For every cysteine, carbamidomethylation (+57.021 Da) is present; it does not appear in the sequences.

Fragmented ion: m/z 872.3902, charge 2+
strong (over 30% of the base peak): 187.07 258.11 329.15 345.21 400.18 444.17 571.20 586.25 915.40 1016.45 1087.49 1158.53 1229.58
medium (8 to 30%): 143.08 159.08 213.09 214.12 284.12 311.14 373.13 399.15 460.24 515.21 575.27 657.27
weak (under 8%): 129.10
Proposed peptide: DAADAAAAATPAGDDDPTK
Conf.: 0.99
Modifications: none
Precursor mass error: +3.6 ppm
Share of listed intensity explained: 92%
Bond coverage: 12 of 18
Protein: Uncharacterized protein (PANT1444_LOCUS9811, A0A7S0EKA1)
Species: Phaeocystis antarctica
Precursor neutral mass: 1742.766 Da
Labelled peaks:
129.10,y1-H2O+
143.08,internal AA
159.08,a2+
187.07,b2+
213.09,internal DP
214.12,internal AAA
258.11,b3+
329.15,internal AADA
345.21,y3+
373.13,b4+
444.17,b5+
460.24,y4+
515.21,b6+
571.20,internal PAGDDD
575.27,y5+
586.25,b7+
657.27,b8+
915.40,y9+
1016.45,y10+
1087.49,y11+
1158.53,y12+
1229.58,y13+

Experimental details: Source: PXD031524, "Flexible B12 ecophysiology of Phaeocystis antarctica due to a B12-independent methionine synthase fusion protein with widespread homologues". Sample: Phaeocystis antarctica. Enzyme: trypsin. Mass spectrometer: Q Exactive.